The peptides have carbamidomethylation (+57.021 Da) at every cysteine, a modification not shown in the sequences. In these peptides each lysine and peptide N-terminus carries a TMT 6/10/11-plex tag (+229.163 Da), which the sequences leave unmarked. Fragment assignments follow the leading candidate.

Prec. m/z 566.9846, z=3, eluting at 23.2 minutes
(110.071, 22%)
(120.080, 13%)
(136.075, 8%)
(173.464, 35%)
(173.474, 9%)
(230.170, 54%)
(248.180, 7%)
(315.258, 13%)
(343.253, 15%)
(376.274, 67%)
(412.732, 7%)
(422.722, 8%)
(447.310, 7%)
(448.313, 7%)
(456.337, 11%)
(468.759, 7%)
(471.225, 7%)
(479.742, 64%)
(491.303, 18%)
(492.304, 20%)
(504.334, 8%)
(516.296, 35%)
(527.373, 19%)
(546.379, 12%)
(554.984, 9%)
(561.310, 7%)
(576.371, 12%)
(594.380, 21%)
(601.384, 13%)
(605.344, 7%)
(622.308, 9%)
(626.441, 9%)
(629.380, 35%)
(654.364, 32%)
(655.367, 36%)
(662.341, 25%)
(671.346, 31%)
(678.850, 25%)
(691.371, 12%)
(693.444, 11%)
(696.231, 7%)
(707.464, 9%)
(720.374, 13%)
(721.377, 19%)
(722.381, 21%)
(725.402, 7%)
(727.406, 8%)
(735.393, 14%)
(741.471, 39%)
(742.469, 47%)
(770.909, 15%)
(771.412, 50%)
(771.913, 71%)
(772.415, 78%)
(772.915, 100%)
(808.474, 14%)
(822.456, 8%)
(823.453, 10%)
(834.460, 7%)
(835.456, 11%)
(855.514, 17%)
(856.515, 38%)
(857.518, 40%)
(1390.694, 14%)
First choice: not identified
Observed mass: 1697.932 Da

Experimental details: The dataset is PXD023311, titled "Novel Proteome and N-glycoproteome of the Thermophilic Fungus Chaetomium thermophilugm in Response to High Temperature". The sample comes from Thermochaetoides thermophila. Experimental condition: strain: CGMCC 3.17990; material: mycelium; medium: CCM medium; time: 3 days growth; temperature: 30, 50 and 55 °C mixed in one TMT set; fraction: 1. Proteolysis was carried out with trypsin. Peptides were fragmented with HCD and the spectra were recorded on Q Exactive Plus.